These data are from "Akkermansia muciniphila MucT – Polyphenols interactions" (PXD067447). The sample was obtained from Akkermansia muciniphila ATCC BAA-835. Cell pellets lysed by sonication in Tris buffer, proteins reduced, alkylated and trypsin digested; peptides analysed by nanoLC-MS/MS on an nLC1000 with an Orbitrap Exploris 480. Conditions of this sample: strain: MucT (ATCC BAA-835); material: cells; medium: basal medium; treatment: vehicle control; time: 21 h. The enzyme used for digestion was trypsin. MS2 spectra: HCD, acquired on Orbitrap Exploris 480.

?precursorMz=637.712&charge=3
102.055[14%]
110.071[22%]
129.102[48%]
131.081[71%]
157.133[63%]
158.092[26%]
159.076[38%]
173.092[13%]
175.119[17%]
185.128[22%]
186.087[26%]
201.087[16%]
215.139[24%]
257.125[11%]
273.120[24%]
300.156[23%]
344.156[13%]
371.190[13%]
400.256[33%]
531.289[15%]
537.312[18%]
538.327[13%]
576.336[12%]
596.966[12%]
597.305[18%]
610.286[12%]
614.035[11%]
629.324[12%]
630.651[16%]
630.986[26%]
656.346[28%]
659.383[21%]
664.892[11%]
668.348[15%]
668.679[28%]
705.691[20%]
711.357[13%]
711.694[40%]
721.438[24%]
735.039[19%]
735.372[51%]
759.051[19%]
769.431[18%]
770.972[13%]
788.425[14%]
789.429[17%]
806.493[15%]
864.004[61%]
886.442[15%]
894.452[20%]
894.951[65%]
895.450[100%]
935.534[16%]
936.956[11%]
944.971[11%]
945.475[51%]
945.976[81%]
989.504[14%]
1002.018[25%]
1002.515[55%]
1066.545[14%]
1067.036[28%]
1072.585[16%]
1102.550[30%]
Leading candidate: ALDAVLKKHGLLDHPGVK
Assignment confidence: almost certain, 99%
PTMs: none
Source protein: Redoxin domain protein (Amuc_0260, B2UMF4)
Location: 448-465
Protein's organism: Akkermansia muciniphila
Precursor neutral mass: 1910.114 Da
Stretches of unproven order: G10-D13, P15-K18
Fragment ions:
110.071  H immonium
129.102  y1-H2O
157.133  a2
185.128  b2
300.156  b3
371.190  b4
400.256  y4
537.312  y5
576.336  y16 3+
614.035  y17 3+
664.892  y12 2+
721.438  y13 2+
770.972  y14 2+
806.493  y15 2+
864.004  y16 2+
935.534  y9
1072.585  y10
Likely co-fragmented peptide: SANAAEITPSRSSNEELEKELNR/4 at m/z 637.07, with b2 159.076, y1 175.119, b3 273.120, b4 344.156, y4 531.289, y5 659.383, y6 788.425